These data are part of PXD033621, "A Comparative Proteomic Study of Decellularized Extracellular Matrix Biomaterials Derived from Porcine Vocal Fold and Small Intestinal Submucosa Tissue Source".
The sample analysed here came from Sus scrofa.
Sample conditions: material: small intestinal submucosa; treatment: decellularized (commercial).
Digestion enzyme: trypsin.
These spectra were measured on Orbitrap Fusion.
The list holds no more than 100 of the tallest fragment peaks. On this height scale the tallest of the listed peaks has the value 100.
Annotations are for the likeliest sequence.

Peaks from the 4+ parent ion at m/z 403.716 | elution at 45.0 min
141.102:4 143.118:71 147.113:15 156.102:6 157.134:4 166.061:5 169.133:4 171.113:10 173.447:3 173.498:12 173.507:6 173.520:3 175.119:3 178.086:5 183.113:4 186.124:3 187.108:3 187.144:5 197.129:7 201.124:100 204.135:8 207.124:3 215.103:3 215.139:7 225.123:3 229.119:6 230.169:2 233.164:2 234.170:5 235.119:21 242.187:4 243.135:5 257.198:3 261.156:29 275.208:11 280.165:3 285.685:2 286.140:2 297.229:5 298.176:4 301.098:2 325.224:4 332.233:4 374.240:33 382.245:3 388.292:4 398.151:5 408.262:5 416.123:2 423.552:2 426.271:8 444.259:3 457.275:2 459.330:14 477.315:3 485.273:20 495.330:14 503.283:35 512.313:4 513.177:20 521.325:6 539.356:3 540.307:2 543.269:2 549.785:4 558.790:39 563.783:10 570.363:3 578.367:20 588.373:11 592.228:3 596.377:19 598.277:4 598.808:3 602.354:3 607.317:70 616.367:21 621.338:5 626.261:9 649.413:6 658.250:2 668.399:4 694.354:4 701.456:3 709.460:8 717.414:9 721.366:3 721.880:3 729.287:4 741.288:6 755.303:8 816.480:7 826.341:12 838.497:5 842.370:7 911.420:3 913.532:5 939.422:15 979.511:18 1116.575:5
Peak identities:
147.113	y1 +K
275.208	y2 +K
388.292	y3 +L
459.330	y4 +A
230.169	y4++
588.373	y5 +E
701.456	y6 +I
816.480	y7 +D
979.511	y8 +M(+31.99)
1116.575	y9 +H
558.790	y9++
607.317	y10++ +P
721.366	y12++ +DI
171.113	b2 +AV
286.140	b3 +D
257.198	y2-H2O
570.363	y5-H2O
285.685	y5-H2O++
549.785	y9-H2O++
598.808	y10-NH3++
143.118	a2
398.151	internal PHM(+31.99)
416.123	internal HM(+31.99)D
513.177	internal PHM(+31.99)D
626.261	internal PHM(+31.99)DI
755.303	internal PHM(+31.99)DIE
Peptide call: AVDIPHM(+31.99)DIEALKK [fairly confident, 90%]
Modifications: dioxidation on M7
Theoretical neutral mass: 1610.8338 Da
Matched intensity: 36%
Cleavages seen: 12 of 13
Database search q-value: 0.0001
Species: Sus scrofa
Measured neutral mass: 1610.835 Da
Order not shown by the fragments: A1-V2